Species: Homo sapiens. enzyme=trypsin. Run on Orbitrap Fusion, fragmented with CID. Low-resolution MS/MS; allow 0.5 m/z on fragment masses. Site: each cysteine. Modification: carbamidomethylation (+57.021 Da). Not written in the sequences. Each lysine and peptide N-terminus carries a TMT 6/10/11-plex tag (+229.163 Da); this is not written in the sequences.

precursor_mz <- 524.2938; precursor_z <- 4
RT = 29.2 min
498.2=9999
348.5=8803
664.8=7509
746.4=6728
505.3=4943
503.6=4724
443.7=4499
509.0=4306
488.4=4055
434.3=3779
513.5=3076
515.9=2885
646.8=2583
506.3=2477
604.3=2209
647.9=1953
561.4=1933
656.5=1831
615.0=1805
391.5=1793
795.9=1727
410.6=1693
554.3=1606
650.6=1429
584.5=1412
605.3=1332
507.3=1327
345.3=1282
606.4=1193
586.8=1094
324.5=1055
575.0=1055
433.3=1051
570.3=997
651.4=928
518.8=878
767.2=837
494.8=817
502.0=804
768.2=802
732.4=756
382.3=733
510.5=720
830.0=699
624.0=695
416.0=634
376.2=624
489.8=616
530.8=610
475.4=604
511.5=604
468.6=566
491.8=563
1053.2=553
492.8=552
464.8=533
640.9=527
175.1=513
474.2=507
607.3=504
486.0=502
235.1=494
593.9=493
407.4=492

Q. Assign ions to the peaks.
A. 175.1 -> y1, 345.3 -> y3, 505.3 -> y4, 604.3 -> y5, 767.2 -> y6, 584.5 -> y10(2+), 503.6 -> y13(3+), 416.0 -> b3(2+), 615.0 -> b7(2+), 410.6 -> b7(3+), 664.8 -> b8(2+), 443.7 -> b8(3+), 746.4 -> b9(2+), 795.9 -> b10(2+), 656.5 -> b2-18

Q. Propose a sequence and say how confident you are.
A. KSRPDEGVYVCVAR
Probability correct: 0.99

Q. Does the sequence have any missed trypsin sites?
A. The peptide has 1, after K1.

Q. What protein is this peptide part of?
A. Roundabout homolog 1 (ROBO1, Q9Y6N7), residues 137 to 150.

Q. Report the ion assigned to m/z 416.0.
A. Assignment for m/z 416.0: b3(2+), i.e. the first 3 residues (KSR), charge 2+.